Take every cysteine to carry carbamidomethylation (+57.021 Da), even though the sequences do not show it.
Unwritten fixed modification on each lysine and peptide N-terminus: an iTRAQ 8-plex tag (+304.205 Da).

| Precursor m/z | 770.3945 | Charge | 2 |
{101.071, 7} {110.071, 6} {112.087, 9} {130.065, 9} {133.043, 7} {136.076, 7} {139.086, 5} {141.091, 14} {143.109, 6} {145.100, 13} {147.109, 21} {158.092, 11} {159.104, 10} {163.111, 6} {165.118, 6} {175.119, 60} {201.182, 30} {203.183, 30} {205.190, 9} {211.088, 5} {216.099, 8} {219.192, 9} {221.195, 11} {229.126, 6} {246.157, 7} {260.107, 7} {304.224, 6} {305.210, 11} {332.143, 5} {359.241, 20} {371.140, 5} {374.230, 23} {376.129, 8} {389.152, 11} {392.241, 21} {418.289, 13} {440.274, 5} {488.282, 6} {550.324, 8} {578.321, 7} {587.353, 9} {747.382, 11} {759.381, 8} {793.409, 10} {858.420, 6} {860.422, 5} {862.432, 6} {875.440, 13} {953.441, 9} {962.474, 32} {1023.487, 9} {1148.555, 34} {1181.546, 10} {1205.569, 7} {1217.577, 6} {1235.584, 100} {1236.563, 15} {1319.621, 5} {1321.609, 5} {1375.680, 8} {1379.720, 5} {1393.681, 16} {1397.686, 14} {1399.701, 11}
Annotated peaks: 175.119 -> y1 | 246.157 -> y2 | 359.241 -> y3 | 488.282 -> y4 | 587.353 -> y5 | 747.382 -> y6 | 875.440 -> y7 | 962.474 -> y8 | 1148.555 -> y9 | 392.241 -> b1 | 578.321 -> b2 | 793.409 -> b4 | 953.441 -> b5 | 1181.546 -> b7 | 158.092 -> y1-NH3 | 229.126 -> y2-NH3 | 858.420 -> y7-NH3 | 550.324 -> a2 | 371.140 -> internal CVE-H2O | 376.129 -> internal SQC | 389.152 -> internal CVE | 101.071 -> imm(Q) | 112.087 -> imm(R-NH3) | 133.043 -> imm(C(cam))
Possible peptides:
1. SWSQCVELAR (99%)
PTMs: only the fixed ones; Molecular formula: C59[13C]7H106N19[15N]O20S; Matched intensity: 40%; Protein: Ubiquitin-like modifier-activating enzyme 6 (UBA6, A0A452F3E6); Protein positions: 695-704; Observed mass: 1538.774 Da; Order not fixed by the main ion series: none

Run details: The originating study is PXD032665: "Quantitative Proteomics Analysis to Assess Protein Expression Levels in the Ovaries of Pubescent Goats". Organism(s): Capra hircus. Protease used: trypsin. Spectrometer: Q Exactive HF.